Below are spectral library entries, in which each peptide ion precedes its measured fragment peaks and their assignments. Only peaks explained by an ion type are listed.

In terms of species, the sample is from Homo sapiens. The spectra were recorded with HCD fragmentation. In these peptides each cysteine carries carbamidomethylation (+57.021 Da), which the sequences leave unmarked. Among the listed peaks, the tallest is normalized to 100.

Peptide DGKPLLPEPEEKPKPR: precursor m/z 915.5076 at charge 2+
175.119 3 y1
183.149 4 PL-CO internal
186.124 4 GK internal
211.144 20 PL internal
227.175 3 LL internal
272.170 2 y2
283.140 19 b3-H2O
301.151 8 b3
324.228 20 PLL internal
452.324 3 KPLL internal
483.291 2 a5
490.780 2 y8++
497.317 8 y4
511.288 10 b5
603.830 9 y10++
606.357 3 b6-H2O
624.369 44 b6
660.367 7 y11++
754.446 3 y6
765.434 38 y13++
850.450 3 b8
858.000 12 y15++
906.491 2 p-H2O++
980.547 20 y8
1109.597 3 y9
1206.644 100 y10
1319.733 11 y11
1529.866 23 y13
ID confidence: 99%

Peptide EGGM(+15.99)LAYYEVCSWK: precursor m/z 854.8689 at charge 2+
136.076 19 immonium Y
147.113 15 y1
159.091 5 immonium W
169.060 8 b2-H2O
205.064 8 GM(+15.99) internal
244.092 15 b3
262.085 7 GGM(+15.99) internal
318.147 5 GM(+15.99)L internal
327.131 6 b4-CH4SO
373.118 100 b4-H2O
391.124 8 b4
420.224 22 y3
440.212 14 b5-CH4SO
486.197 24 b5-H2O
511.250 8 b6-CH4SO
557.237 19 b6-H2O
580.255 44 y4
679.321 25 y5
808.366 8 y6
971.430 44 y7
1134.490 44 y8
1205.528 38 y9
ID confidence: 99%

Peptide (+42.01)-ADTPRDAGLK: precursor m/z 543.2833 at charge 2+
114.055 20 b1
129.102 67 y1-H2O
130.086 70 y1-NH3
147.113 100 y1
189.087 18 DT-CO internal
217.082 5 DT internal
229.082 24 b2
242.186 4 y2-H2O
260.197 14 y2
302.134 6 a3
317.218 10 y3
330.130 6 b3
370.208 9 y7-NH3++
378.722 21 y7++
388.256 72 y4
404.684 4 b8-H2O++
420.240 4 y8-H2O++
429.246 79 y8++
470.236 11 DTPR internal
478.249 4 y9-NH3++
486.759 19 y9++
497.244 4 PRDAG internal
534.279 25 p-H2O++
610.330 4 PRDAGL internal
698.310 60 b6
738.425 5 y7-H2O
739.409 13 y7-NH3
756.436 38 y7
769.349 6 b7
798.377 6 a8
808.358 4 b8-H2O
826.369 74 b8
857.486 7 y8
911.458 52 a9
921.447 4 b9-H2O
939.453 67 b9
972.513 10 y9
ID confidence: 99%

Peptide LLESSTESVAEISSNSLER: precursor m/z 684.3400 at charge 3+
175.119 14 y1
199.180 23 a2
201.087 12 AE internal
201.123 5 IS internal
215.139 2 LE-CO internal
227.175 18 b2
243.134 4 LE internal
304.161 6 y2
356.217 6 b3
417.244 4 y3
504.278 12 y4
601.294 3 y5-NH3
618.320 20 y5
688.326 5 y6-NH3
705.350 44 y6
760.376 2 b7
774.371 6 y7-H2O
775.359 8 y7-NH3
792.383 100 y7
829.394 15 b8-H2O
847.403 5 b8
904.417 2 y17-NH3++
905.467 33 y8
928.458 6 b9-H2O
946.469 2 b9
999.496 2 b10-H2O
1016.494 4 y9-H2O
1017.510 7 b10
1034.509 21 y9
1105.545 22 y10
1128.544 4 b11-H2O
1146.560 7 b11
1204.614 2 y11
ID confidence: 99%